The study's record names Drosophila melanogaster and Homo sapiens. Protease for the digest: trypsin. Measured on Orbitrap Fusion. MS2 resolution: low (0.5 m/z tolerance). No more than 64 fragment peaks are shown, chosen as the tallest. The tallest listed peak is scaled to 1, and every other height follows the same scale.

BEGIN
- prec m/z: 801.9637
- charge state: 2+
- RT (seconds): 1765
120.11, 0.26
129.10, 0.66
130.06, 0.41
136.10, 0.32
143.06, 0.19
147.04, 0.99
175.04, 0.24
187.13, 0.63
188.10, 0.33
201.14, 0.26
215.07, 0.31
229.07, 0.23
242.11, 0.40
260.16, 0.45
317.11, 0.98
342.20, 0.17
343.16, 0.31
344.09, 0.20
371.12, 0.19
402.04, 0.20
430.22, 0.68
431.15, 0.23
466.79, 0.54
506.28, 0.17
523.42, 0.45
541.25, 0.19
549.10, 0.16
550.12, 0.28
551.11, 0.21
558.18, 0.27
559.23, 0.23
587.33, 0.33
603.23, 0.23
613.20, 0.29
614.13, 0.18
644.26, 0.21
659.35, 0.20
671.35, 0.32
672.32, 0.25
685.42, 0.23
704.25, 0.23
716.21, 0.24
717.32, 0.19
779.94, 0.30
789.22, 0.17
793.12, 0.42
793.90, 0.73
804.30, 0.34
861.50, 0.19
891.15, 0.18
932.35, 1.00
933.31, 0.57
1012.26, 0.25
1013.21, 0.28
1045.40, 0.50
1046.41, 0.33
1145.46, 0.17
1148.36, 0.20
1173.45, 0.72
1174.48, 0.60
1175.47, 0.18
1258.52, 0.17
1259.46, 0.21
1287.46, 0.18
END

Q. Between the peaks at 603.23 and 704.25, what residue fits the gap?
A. Here the gap is 101.02, a match for threonine (T) with its residue mass of 101.05.

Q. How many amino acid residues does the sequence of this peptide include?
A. It contains 14 residues.

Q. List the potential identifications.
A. RGFLETVELQIGLK
Assignment confidence: 0.99

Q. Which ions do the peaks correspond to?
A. imm F = 120.11 | a1 or y1-H2O = 129.10 | y1 = 147.04 | y2-H2O = 242.11 | y2 = 260.16 | y3 = 317.11 | b3-H2O = 343.16 | y4 = 430.22 | y4 isotope = 431.15 | b8++ = 466.79 | b9++ = 523.42 | y5-NH3 = 541.25 | y5 = 558.18 | b10++ = 587.33 | b5 = 603.23 | y6 = 671.35 | b6 = 704.25 | precursor-H2O++ = 793.12 | precursor-NH3++ = 793.90 | b8 = 932.35 | b8 isotope = 933.31 | b9 = 1045.40 | b9 isotope = 1046.41 | b10 = 1173.45 | b10 isotope = 1174.48

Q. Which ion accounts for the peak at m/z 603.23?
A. The annotation at m/z 603.23 is b5, which stands for the first 5 residues (RGFLE), charge 1+.

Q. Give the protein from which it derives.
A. Large ribosomal subunit protein uL1 (RpL10Ab, Q9VTP4, Drosophila melanogaster), residues 26 to 39.

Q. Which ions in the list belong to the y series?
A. y1, y2, y3, y4, y5 and y6.